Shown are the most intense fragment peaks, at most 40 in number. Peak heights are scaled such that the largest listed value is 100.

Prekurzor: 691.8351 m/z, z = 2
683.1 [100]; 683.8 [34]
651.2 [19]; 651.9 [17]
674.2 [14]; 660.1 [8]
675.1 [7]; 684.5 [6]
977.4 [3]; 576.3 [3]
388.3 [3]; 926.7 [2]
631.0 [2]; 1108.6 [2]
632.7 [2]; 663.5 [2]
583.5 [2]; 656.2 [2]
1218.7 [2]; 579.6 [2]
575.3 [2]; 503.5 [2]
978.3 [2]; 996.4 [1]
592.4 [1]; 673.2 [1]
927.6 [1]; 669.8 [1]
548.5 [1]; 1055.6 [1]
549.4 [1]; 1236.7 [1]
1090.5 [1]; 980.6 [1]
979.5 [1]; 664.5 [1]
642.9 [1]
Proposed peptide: QAEQFM[Oxidation]EDLKK (confidence 99%)
Error: +0.6 ppm | Matched intensity: 45% | Bonds covered: 2 of 10 | Stretches of unproven order: Q1-Q4, F5-D8, L9-K11
Peak labels: 388.3 y3; 576.3 a5; 683.1 precursor-H2O^2+; 926.7 y7; 927.6 y7 13C; 977.4 b8-H2O; 978.3 b8-H2O 13C

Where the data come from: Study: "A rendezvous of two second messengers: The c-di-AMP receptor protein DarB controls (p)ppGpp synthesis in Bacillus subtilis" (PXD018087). The sample under study is from Bacillus subtilis subsp. subtilis str. 168. Experimental condition: strain: 168; material: affinity pull-down eluate; extract: SDS-PAGE gel band, in-gel trypsin digest. Protein digestion was performed with trypsin. Fragmented by CID. Expect fragment mass errors of up to 0.5 m/z.